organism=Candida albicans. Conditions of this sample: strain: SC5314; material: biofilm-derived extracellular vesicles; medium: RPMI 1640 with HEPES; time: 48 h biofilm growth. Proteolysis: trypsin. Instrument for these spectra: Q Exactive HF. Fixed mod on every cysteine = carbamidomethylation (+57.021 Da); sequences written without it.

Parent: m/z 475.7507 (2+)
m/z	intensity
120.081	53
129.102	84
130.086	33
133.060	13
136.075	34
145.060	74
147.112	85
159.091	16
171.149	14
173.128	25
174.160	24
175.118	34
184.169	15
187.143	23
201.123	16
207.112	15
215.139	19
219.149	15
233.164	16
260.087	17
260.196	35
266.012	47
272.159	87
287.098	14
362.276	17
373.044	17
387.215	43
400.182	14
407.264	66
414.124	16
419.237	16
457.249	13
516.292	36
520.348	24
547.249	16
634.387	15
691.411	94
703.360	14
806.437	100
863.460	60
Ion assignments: 120.08 (immonium F), 129.10 (y1-H2O), 130.09 (y1-NH3), 145.06 (b2), 147.11 (y1), 260.09 (b3), 260.20 (y2), 287.10 (int(DGN)), 400.18 (int(DGNI)), 407.26 (y3), 414.12 (b5-NH3), 520.35 (y4), 634.39 (y5), 691.41 (y6), 806.44 (y7), 863.46 (y8)
Best candidate: SGDGNIFIK (confidence 99%)
Molecular formula: C42H67N11O14
Monoisotopic mass: 949.4869 Da
Error: -0.1 ppm
Matched intensity: 57%
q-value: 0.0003
Protein match: Polyadenylate-binding protein, cytoplasmic and nuclear (PAB1, Q5AI15)
Protein's organism: Candida albicans
Observed mass: 949.487 Da
Order not shown by the fragments: none